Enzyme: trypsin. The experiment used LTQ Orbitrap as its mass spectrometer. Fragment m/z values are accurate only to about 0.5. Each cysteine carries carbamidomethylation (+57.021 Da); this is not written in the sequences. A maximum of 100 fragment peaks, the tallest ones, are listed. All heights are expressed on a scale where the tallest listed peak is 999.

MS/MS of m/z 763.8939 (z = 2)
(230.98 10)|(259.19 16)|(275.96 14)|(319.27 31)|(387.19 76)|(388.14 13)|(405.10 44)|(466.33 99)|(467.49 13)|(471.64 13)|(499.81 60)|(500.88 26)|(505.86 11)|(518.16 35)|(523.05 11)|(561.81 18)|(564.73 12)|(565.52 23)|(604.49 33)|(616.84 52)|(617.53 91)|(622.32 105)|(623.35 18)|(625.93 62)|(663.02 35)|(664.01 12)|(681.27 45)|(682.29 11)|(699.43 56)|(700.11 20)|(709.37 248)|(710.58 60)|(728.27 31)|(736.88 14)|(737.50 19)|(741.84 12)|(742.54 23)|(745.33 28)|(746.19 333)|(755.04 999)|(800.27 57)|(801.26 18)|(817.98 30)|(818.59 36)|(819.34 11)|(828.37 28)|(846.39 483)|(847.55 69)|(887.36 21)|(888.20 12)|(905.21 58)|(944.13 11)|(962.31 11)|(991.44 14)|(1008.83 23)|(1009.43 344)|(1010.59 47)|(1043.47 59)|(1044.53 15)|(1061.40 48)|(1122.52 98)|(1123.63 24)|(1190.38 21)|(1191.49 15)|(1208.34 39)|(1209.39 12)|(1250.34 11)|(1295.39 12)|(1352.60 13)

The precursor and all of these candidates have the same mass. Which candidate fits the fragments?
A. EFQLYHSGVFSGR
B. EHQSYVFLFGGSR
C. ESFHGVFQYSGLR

It is A, EFQLYHSGVFSGR. Number of matched b and y ions: 23 for A, 6 for B and 4 for C.

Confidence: high
Fragment annotation:
y3: 319.27
y4: 466.33
y6: 622.32
y7: 709.37
y8: 846.39
y9: 1009.43
y10: 1122.52
y11++: 625.93
y12++: 699.43
b3: 405.10
b4: 518.16
b5: 681.27
b9: 1061.40
b12: 1352.60
y8-H2O: 828.37
y11-H2O++: 616.84
b3-H2O: 387.19
b6-H2O: 800.27
b7-H2O: 887.36
b9-H2O: 1043.47
precursor-H2O++: 755.04
y4 iso1: 467.49
y6 iso1: 623.35
b5 iso1: 682.29
y8 iso1: 847.55
b7-H2O iso1: 888.20
y9 iso1: 1010.59
y10 iso1: 1123.63